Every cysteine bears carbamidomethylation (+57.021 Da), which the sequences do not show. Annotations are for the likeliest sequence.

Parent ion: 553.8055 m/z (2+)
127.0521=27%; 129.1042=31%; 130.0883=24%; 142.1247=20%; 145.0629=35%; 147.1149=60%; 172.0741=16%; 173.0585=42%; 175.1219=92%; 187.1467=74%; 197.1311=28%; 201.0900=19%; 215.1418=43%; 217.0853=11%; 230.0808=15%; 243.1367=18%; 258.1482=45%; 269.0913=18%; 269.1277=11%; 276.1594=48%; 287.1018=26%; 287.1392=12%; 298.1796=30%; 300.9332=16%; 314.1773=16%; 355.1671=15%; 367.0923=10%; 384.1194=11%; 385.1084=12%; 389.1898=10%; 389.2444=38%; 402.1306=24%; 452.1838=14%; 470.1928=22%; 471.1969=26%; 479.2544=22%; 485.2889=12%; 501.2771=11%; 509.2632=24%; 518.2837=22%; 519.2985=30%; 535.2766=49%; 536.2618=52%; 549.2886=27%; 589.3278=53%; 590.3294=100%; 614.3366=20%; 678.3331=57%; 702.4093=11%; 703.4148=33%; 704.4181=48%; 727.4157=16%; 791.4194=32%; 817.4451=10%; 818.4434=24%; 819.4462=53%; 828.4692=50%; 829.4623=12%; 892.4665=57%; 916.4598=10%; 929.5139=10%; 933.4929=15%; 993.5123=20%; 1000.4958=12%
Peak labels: 175.1219 y1, 549.2886 y4, 678.3331 y5, 791.4194 y6, 892.4665 y7, 993.5123 y8, 215.1418 b2, 485.2889 y4-CH4SO, 614.3366 y5-CH4SO, 727.4157 y6-CH4SO, 828.4692 y7-CH4SO, 929.5139 y8-CH4SO, 197.1311 b2-H2O, 298.1796 b3-H2O, 187.1467 a2
Match: ITTLENM[+15.9949]IR (prob. 0.99)
PTMs: oxidation on M7 | Chemical formula: C46H83N13O16S | Bonds covered: 6 of 8 | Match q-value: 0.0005 | From protein: Transcription elongation factor GreA (greA, A0A2R8A0Z4) | Location: 64-72 | Protein's organism: Carnobacterium divergens
Probably co-isolated: DGNDLAEIEK/2 at m/z 552.27, with 147.1149 y1, 173.0585 b2, 276.1594 y2, 287.1018 b3, 389.2444 y3, 402.1306 b4, 589.3278 y5, 702.4093 y6, 817.4451 y7

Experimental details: Sample conditions: material: bacterial cells; medium: meat simulation medium; time: exponential growth phase. Protein cleavage by trypsin. The instrument in this experiment was Q Exactive HF-X; ions were fragmented by HCD.